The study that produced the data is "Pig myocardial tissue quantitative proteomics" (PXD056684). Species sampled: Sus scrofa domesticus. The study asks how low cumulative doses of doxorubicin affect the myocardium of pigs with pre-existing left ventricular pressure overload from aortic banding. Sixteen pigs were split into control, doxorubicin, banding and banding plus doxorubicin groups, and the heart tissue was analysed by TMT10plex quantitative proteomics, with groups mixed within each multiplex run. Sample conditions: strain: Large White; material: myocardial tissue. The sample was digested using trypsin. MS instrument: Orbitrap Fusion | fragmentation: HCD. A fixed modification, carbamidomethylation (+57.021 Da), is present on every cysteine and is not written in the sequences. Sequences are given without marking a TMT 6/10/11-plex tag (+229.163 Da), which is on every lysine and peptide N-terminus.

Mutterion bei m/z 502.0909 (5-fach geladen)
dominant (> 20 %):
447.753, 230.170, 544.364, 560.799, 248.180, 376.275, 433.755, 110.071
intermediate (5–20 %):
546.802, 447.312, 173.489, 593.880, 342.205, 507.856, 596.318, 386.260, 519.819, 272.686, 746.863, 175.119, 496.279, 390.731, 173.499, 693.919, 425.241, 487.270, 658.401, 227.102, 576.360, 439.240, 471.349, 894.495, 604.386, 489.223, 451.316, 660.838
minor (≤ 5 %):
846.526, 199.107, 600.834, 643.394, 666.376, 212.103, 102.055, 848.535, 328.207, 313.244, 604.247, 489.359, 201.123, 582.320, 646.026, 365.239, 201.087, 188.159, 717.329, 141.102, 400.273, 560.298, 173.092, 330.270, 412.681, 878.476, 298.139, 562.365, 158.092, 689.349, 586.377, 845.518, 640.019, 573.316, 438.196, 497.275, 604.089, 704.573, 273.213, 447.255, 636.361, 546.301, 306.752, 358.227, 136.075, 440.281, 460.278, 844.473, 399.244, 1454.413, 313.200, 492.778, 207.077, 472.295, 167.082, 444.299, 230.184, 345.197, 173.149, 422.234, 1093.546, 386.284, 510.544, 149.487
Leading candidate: ARPEPNPEAEGDLKPAK 99%
Modified residues: only the fixed ones
Elemental formula: C102[13C]12H187N26[15N]3O33
Calculated monoisotopic mass: 2505.4160 Da
Intensity explained: 61%
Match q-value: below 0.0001
Precursor neutral mass: 2505.418 Da
Residues the ladder does not order: A1-E4
Fragment assignments:
y1: 376.28
y2: 447.31
y3: 544.36
y3++: 272.69
y4++: 451.32
y5++: 507.86
y7++: 593.88
y8++: 658.40
y9++: 693.92
b4++: 342.21
b5++: 390.73
b6: 894.50
b6++: 447.75
b7++: 496.28
b8++: 560.80
b9++: 596.32
b10++: 660.84
b11++: 689.35
b12++: 746.86
b2-NH3: 440.28
b4-NH3: 666.38
b6-NH3++: 439.24
b7-H2O++: 487.27
a1: 273.21
int. EA-CO: 173.09
int. PE-CO: 199.11
int. EA: 201.09
int. PN: 212.10
int. PE: 227.10
int. PEA: 298.14
int. PEPN: 438.20
int. LK: 471.35
int. DLK: 586.38
int. GDLK: 643.39
E immonium: 102.06
tag ion: 230.17